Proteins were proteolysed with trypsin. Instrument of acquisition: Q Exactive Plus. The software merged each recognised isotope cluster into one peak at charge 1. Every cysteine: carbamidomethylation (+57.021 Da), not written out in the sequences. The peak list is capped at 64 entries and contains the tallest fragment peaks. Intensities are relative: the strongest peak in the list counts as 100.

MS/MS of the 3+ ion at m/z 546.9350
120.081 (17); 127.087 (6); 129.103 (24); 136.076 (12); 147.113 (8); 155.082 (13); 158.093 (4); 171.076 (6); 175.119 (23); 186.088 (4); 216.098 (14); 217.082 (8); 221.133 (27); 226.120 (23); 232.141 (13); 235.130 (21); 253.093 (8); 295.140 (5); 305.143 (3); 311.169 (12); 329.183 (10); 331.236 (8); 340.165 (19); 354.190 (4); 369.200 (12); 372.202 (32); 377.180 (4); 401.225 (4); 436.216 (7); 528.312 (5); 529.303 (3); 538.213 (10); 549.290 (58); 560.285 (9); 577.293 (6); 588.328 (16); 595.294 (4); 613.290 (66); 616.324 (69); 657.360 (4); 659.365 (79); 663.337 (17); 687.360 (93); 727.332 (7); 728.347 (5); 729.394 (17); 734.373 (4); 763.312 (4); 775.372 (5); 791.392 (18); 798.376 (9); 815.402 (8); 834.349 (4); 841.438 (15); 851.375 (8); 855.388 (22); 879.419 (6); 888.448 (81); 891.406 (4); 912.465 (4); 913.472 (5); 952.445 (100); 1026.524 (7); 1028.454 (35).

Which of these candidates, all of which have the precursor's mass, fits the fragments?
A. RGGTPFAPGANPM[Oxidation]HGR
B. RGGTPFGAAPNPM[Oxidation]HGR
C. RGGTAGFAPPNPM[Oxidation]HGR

It's A: RGGTPFAPGANPM[Oxidation]HGR. Number of matched b and y ions: 15 for A, 11 for B and 9 for C.

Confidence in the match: near certain, 99%
Peak labels: 175.12 y1, 232.14 y2, 369.20 y3, 613.29 y5, 727.33 y6, 798.38 y7, 855.39 y8, 952.45 y9, 372.20 b4, 235.13 b5++, 616.32 b6, 687.36 b7, 841.44 b9, 912.47 b10, 1026.52 b11, 158.09 y1-NH3, 549.29 y5-CH4SO, 663.34 y6-CH4SO, 734.37 y7-CH4SO, 791.39 y8-CH4SO, 888.45 y9-CH4SO, 354.19 b4-H2O, 226.12 b5-H2O++, 588.33 a6, 659.37 a7, 127.09 int PG-CO, 155.08 int PG, 186.09 int AN, 216.10 int GGT, 340.17 int PGAN, 120.08 immonium F, 913.47 b10 isotope